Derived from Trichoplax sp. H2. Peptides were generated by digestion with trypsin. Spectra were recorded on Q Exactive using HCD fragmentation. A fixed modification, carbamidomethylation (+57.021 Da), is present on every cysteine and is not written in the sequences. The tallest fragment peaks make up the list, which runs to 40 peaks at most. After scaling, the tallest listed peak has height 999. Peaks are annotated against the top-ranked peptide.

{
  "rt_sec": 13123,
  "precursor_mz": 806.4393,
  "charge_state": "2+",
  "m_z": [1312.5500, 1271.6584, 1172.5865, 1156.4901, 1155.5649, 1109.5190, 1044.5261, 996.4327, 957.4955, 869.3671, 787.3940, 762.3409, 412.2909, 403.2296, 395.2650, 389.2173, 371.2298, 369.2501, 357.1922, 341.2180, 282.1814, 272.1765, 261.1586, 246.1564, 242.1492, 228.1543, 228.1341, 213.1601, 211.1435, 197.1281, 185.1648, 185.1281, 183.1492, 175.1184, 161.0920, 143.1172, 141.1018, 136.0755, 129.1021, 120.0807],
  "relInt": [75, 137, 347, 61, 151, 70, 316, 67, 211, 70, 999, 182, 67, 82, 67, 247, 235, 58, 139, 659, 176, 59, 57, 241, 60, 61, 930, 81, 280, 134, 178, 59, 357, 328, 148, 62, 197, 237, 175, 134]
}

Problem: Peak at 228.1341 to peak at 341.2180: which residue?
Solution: The spacing comes out at 113.0839. That corresponds to leucine or isoleucine (L/I), residue mass 113.0841.

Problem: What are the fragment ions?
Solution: y7+ at 787.3940; b2+ at 228.1341; b3+ at 341.2180; int. IP-CO at 183.1492; y11+ at 1172.5865; y1+ at 175.1184; y10+ at 1044.5261; int. IP at 211.1435; y9+ at 957.4955; int. LV-CO at 185.1648; int. IPA at 282.1814; y11-NH3+ at 1155.5649; y12+ at 1271.6584; y3+ at 403.2296; int. LV at 213.1601

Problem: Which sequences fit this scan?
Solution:
#1 LNLVQSGIPATDIDR - very high, 99%

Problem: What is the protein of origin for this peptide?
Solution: Activator of Hsp90 ATPase AHSA1-like N-terminal domain-containing protein (TRIADDRAFT_59786, B3S6F4, Trichoplax adhaerens), residues 311 to 325.

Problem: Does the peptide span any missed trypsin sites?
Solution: No missed sites.

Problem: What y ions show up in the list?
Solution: y1, y3, y7, y9, y10, y11 and y12.

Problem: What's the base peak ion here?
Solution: The m/z 787.3940 peak is y7+, meaning the last 7 residues (PATDIDR), charge 1+.